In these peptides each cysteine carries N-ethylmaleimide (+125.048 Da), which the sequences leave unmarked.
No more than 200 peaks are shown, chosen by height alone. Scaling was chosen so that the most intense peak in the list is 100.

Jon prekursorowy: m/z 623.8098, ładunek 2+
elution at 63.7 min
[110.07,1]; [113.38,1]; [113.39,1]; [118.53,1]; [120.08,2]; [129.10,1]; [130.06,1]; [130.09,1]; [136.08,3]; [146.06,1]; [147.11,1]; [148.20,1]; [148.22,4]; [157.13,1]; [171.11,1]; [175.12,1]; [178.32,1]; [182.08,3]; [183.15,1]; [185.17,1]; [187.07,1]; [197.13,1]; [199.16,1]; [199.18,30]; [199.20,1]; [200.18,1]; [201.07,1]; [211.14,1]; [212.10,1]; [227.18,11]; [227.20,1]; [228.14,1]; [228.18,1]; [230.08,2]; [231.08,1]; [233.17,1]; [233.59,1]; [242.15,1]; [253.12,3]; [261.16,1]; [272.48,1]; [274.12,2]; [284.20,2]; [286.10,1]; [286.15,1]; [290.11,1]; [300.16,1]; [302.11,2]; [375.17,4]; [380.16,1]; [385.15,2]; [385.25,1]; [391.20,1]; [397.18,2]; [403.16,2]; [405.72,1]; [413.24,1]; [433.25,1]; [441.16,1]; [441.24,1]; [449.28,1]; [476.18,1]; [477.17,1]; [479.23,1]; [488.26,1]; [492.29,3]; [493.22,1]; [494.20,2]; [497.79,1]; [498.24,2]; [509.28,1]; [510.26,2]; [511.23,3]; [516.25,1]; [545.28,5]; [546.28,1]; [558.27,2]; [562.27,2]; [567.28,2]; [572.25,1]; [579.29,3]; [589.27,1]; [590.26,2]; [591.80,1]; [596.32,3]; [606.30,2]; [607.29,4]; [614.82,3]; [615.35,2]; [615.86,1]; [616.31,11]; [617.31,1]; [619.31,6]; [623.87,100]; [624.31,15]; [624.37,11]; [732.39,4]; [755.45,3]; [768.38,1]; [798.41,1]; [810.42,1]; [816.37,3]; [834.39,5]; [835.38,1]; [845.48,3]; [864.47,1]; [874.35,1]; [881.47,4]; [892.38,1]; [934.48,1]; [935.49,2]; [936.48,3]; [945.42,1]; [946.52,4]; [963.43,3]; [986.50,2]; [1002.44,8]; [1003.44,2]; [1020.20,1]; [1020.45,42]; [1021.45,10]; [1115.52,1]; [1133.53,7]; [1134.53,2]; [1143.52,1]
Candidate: LLGEW(+31.99)AGLCK
Conf.: 0.90
Share of listed intensity explained: 38%
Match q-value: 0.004
Order not fixed by the main ion series: none
Annotation: 147.11 y1, 375.17 y2, 488.26 y3, 545.28 y4, 616.31 y5, 834.39 y6, 963.43 y7, 1020.45 y8, 1133.53 y9, 567.28 y9^2, 227.18 b2, 284.20 b3, 413.24 b4, 129.10 y1-18, 130.09 y1-17, 945.42 y7-18, 1002.44 y8-18, 1115.52 y9-18, 558.27 y9-18^2, 199.18 a2, 385.25 a4, 171.11 internal LG, 187.07 internal GE, 242.15 internal AGL, 290.11 internal W(+31.99)A, 300.16 internal LGE, 476.18 internal GEW(+31.99)A, 200.18 a2 iso1, 228.18 b2 iso1, 546.28 y4 iso1, 617.31 y5 iso1, 835.38 y6 iso1, 1003.44 y8-18 iso1, 1021.45 y8 iso1, 1134.53 y9 iso1

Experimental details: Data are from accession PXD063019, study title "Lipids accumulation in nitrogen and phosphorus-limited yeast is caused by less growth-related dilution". Species in the dataset: Yarrowia lipolytica and Rhodotorula toruloides. Proteolysis was carried out with trypsin. Peptide fragmentation: HCD.